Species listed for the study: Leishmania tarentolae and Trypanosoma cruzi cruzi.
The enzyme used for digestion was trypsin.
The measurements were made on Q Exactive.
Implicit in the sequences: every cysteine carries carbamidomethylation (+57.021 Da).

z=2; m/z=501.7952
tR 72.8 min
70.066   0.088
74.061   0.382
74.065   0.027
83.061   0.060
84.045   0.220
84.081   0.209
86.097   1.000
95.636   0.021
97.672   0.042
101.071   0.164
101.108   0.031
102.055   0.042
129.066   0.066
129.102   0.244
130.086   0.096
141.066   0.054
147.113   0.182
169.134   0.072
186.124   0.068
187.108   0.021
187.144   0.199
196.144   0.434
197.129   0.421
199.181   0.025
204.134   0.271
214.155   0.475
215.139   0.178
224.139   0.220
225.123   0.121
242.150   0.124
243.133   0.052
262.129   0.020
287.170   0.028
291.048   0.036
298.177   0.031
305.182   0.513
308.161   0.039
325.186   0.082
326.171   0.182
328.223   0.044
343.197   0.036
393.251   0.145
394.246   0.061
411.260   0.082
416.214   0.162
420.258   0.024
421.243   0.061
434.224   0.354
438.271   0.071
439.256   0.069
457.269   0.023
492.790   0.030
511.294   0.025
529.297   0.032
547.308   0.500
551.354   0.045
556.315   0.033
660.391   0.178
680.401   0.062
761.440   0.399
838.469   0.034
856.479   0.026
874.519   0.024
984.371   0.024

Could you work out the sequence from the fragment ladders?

For precursor m/z 501.7952 and charge 2+: neutral mass 1001.576 Da.

Reading the y ions from the C-terminus, with water plus a proton (19.018) as the start:
y1 147.113: +128.095 = K
y2 204.134: +57.021 = G
y3 305.182: +101.048 = T
y4 434.224: +129.042 = E
y5 547.308: +113.084 = L/I
y6 660.391: +113.083 = L/I
y7 761.440: +101.049 = T
y8 874.519: +113.079 = L/I
From the end of the y ladder to the whole peptide (MH+): 128.06 = Q

b ions in order from the N-terminus, measured from a proton (1.007):
b2 242.150: +241.143 = a gap that could be L/I + Q
b3 343.197: +101.047 = T
b 856.479: +513.282 = a gap (residues unknown)
MH+ - H2O - last b ion: 128.09 = K

The peptide in the match is QLTLIETGK, at 1001.576 Da by calculation. Telling L from I takes more than these masses.

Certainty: firm, 99%
Interpreted peaks: 74.061 immonium T, 84.045 immonium E-H2O, 84.081 immonium K-NH3, 86.097 immonium L/I, 101.071 a1, 101.108 immonium K, 102.055 immonium E, 129.102 y1-H2O, 130.086 y1-NH3, 147.113 y1, 186.124 y2-H2O, 187.108 y2-NH3, 187.144 internal-LT-CO, 197.129 internal-LT-H2O, 204.134 y2, 214.155 a2, 215.139 internal-LT, 224.139 b2-H2O, 225.123 b2-NH3, 242.150 b2, 243.133 internal-IE, 287.170 y3-H2O, 305.182 y3, 325.186 b3-H2O, 326.171 b3-NH3, 328.223 internal-LTL, 343.197 b3, 416.214 y4-H2O, 434.224 y4, 438.271 b4-H2O, 439.256 b4-NH3, 457.269 internal-TLIE, 492.790 precursor-H2O^2, 529.297 y5-H2O, 547.308 y5, 551.354 b5-H2O, 660.391 y6, 680.401 b6-H2O, 761.440 y7, 838.469 b8-H2O, 856.479 b8, 874.519 y8